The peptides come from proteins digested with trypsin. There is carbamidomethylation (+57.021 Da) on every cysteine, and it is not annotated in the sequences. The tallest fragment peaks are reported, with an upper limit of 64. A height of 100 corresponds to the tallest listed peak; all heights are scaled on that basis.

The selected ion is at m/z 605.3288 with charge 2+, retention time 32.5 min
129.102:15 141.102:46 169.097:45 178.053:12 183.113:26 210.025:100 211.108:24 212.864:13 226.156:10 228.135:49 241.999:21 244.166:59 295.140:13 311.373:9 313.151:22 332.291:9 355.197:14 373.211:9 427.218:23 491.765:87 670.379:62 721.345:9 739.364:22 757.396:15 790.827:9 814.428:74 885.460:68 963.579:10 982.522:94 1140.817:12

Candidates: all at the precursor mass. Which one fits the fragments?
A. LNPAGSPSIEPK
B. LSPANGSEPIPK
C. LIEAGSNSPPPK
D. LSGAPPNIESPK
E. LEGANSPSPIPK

A, sequence LNPAGSPSIEPK. Matched b and y ion counts: 8 for A, 2 for B, 1 for C, 1 for D and 1 for E.

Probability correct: 0.99
Annotated peaks: 129.102 -> y1-18; 141.102 -> internal-PA-28; 169.097 -> internal-PA; 211.108 -> b2-17; 226.156 -> y2-18; 228.135 -> b2; 244.166 -> y2; 313.151 -> internal-PAGS; 355.197 -> y3-18; 373.211 -> y3; 427.218 -> internal-PSIE; 491.765 -> y10^2; 670.379 -> y6; 814.428 -> y8; 885.460 -> y9; 982.522 -> y10